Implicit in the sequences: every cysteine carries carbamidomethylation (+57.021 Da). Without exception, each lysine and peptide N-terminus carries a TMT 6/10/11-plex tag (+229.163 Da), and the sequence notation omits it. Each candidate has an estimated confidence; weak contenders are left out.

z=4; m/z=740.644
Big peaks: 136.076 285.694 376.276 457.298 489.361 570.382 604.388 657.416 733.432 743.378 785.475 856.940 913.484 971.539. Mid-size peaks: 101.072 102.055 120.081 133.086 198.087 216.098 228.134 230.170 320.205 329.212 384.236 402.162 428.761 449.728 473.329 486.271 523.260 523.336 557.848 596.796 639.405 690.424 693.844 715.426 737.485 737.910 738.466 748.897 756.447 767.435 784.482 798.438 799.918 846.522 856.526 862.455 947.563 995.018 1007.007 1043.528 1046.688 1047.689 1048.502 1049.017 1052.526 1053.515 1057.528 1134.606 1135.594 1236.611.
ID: AGVLSQADYLNLVQCETLEDLK with a sodium ion in place of a proton (+21.982 Da) (unlocalised)
Match confidence: 90%
Source protein: V-type proton ATPase subunit (Atp6v0d1, Q5M7T6); Protein's organism: Rattus norvegicus
Matched peaks:
101.072 immonium Q
102.055 immonium E
136.076 immonium Y
198.087 internal SQ-H2O
216.098 internal SQ
228.134 internal LN
230.170 cleaved tag
376.276 y1
402.162 internal SQAD
457.298 b3
489.361 y2
570.382 b4
604.388 y3
639.405 b5-H2O
657.416 b5
693.844 y9++
715.426 y4-H2O
733.432 y4
743.378 y10++
785.475 b6
799.918 y11++
846.522 y5
856.940 y12++
913.484 y13++
947.563 y6
971.539 b8
995.018 y14++
1043.528 y15-H2O++
1052.526 y15++
1134.606 b9

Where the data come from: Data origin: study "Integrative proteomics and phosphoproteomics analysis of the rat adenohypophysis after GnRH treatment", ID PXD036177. The sample originates from Rattus norvegicus. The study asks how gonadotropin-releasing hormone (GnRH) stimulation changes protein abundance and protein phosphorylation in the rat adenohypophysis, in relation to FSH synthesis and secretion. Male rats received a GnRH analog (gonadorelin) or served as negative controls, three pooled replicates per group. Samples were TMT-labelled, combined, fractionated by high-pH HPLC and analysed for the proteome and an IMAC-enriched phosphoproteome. Experimental condition: material: adenohypophysis; multiplexed conditions: negative control and GnRH (gonadorelin) treated. The sample was digested using trypsin. Instrument: Q Exactive HF, HCD.